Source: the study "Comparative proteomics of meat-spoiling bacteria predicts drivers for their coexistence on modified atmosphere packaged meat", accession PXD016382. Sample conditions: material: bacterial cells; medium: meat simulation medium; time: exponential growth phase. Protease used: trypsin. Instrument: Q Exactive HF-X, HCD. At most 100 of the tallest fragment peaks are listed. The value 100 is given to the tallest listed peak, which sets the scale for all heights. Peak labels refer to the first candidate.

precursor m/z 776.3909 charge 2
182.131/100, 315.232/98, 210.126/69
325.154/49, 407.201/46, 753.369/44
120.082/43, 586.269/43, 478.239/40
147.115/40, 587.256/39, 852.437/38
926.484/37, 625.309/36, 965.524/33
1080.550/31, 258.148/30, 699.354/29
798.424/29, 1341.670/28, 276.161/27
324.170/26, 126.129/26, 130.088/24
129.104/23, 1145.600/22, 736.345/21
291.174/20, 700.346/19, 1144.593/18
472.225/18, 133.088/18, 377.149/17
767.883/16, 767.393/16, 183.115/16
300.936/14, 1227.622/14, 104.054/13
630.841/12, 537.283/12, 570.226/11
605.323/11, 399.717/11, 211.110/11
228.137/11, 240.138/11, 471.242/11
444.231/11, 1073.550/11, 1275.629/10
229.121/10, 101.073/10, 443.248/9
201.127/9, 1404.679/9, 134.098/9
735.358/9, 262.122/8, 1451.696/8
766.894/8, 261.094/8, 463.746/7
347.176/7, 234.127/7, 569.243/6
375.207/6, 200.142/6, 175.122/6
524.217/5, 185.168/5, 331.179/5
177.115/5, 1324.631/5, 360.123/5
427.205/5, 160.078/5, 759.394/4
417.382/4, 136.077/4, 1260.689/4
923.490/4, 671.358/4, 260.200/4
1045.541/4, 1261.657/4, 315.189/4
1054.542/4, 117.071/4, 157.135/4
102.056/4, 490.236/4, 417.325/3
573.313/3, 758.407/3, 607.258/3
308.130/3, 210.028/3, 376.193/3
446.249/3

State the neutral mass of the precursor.
1550.767 Da, which is the difference m/z − 1.00728 multiplied by 2.

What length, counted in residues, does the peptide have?
A total of 13 residues.

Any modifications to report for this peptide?
Yes, namely cyclisation to pyroglutamate on the N-terminus.

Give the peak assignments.
147.115 is y1, 276.161 is y2, 407.201 is y3, 478.239 is y4, 625.309 is y5, 753.369 is y6, 852.437 is y7, 965.524 is y8, 1080.550 is y9, 1227.622 is y10, 1341.670 is y11, 211.110 is b2, 325.154 is b3, 472.225 is b4, 587.256 is b5, 129.104 is y1-H2O, 130.088 is y1-NH3, 258.148 is y2-H2O, 735.358 is y6-H2O, 736.345 is y6-NH3, 1324.631 is y11-NH3, 308.130 is b3-NH3, 569.243 is b5-H2O, 570.226 is b5-NH3, 183.115 is a2, 444.231 is a4, 200.142 is int(VQ-CO), 201.127 is int(DL-CO), 228.137 is int(VQ), 229.121 is int(DL), 234.127 is int(NF-CO), 261.094 is int(ME), 262.122 is int(NF), 347.176 is int(QFA), 375.207 is int(VQF), 376.193 is int(FDL), 377.149 is int(NFD), 490.236 is int(NFDL), 101.073 is imm. Q, 102.056 is imm. E, 104.054 is imm. M, 120.082 is imm. F

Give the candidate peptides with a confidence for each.
(-17.03)-QVNFDLVQFAMEK
P(correct): 0.99

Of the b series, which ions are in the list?
b2, b3, b4 and b5.

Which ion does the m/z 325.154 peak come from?
m/z 325.154 is identified as b3, representing the first 3 residues (QVN), charge 1+.